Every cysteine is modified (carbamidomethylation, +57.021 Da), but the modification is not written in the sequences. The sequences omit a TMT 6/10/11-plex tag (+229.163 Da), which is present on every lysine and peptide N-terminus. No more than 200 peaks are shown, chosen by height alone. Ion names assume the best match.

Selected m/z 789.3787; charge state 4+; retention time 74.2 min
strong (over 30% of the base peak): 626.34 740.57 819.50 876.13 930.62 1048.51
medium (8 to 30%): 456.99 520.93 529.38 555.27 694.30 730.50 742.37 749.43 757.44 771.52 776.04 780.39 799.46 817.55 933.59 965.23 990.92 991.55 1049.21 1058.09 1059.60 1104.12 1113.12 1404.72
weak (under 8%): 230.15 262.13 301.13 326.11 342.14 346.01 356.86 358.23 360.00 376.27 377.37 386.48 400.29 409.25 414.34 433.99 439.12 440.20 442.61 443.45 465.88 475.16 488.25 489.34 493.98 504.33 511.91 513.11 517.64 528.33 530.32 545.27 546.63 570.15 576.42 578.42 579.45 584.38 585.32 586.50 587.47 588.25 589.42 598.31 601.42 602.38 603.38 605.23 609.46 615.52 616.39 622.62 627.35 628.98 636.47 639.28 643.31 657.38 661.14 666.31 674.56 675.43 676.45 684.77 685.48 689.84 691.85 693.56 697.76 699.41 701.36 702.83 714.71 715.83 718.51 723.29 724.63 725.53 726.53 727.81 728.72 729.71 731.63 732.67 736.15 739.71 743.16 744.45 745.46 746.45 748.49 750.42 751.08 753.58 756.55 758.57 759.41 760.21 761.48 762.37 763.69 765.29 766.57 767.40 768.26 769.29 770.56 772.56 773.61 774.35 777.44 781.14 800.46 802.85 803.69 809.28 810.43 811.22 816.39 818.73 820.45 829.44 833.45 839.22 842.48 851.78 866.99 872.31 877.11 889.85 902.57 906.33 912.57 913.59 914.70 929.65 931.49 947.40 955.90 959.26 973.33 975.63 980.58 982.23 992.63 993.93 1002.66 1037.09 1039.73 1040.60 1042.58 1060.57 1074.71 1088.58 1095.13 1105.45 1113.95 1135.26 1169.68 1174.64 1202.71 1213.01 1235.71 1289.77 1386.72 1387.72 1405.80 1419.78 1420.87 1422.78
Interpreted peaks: y5 at 602.38 | y6 +F at 749.43 | y9++ +PGH at 520.93 | y13++ at 740.57 | y14++ +A at 776.04 | y15++ +S at 819.50 | y16++ +L at 876.13 | y17++ +D at 933.59 | y18++ +D at 990.92 | y19++ +N[Deamidated] at 1048.51 | y20++ +E at 1113.12 | y21+++ +L at 780.39 | b2 +AL at 414.34 | b3 +D at 529.38 | b4 +S at 616.39 | b5 +N at 730.50 | b6 +S at 817.55 | b7 +L at 930.62 | b8 +E at 1059.60 | b9 +N[Deamidated] at 1174.64 | b10 +D at 1289.77 | b11 +D at 1404.72 | b18++ at 1058.09 | b25+++ at 965.23 | y20-H2O++ at 1104.12 | b6-H2O at 799.46 | b7-H2O at 912.57 | b3 isotope at 530.32 | b5 isotope at 731.63 | y6 isotope at 750.42 | b6-H2O isotope at 800.46 | b6 isotope at 818.73 | b7 isotope at 931.49 | b8 isotope at 1060.57 | b11 isotope at 1405.80
Top candidate: ALDSNSLEN[Deamidated]DDLSAPGREPGHFNPESR, secure, 99%
Chemical formula: C129[13C]4H205N38[15N]O50
Intensity explained: 52%
Bond coverage: 17 of 26
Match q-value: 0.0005
Species: Homo sapiens
Observed mass: 3153.486 Da

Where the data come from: Biological source: Homo sapiens. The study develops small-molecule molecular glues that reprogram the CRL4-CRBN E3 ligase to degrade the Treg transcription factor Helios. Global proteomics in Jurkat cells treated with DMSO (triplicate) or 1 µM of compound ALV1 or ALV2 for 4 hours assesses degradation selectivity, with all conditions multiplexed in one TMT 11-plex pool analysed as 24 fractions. The digest was prepared with trypsin. Data were collected with CID fragmentation on Orbitrap Fusion Lumos. Fragments were measured at unit resolution, so match them within 0.5 m/z.